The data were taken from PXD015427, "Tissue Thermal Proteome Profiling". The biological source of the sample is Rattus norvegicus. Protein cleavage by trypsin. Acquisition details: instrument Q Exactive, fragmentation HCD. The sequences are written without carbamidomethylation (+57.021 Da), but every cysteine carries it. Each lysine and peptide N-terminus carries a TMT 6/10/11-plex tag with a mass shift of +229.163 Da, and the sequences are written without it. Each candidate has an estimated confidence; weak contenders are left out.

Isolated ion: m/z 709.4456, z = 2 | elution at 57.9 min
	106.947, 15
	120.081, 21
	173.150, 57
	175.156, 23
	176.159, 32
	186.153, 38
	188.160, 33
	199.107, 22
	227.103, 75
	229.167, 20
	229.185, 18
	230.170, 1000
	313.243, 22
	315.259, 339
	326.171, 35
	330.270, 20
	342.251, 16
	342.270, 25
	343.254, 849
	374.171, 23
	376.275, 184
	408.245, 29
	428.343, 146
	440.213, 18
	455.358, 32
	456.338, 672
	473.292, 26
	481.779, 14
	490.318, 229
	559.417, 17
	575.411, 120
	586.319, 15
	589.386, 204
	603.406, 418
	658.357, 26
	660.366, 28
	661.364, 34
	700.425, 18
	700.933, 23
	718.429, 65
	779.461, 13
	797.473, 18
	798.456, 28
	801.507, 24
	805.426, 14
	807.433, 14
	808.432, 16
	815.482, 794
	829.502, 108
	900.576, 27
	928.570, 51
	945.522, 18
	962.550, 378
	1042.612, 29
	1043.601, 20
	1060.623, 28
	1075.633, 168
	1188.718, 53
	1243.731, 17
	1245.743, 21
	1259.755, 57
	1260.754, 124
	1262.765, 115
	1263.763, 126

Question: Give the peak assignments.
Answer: y1 = 376.275; y2 = 490.318; y3 = 589.386; y4 = 718.429; y5 = 815.482; y5++ = 408.245; y6 = 962.550; y6++ = 481.779; y7 = 1075.633; b1 = 343.254; b2 = 456.338; b3 = 603.406; b5 = 829.502; b6 = 928.570; b7 = 1042.612; y2-NH3 = 473.292; y4-H2O = 700.425; y5-H2O = 797.473; y5-NH3 = 798.456; y6-NH3 = 945.522; a1 = 315.259; a2 = 428.343; a3 = 575.411; a5 = 801.507; a6 = 900.576; precursor-NH3++ = 700.933; PE-CO internal = 199.107; PE internal = 227.103; PEV internal = 326.171; FPE internal = 374.171; PEVN internal = 440.213; immonium F = 120.081; whole tag = 230.170

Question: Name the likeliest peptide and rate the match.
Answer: LIFPEVNK (0.99)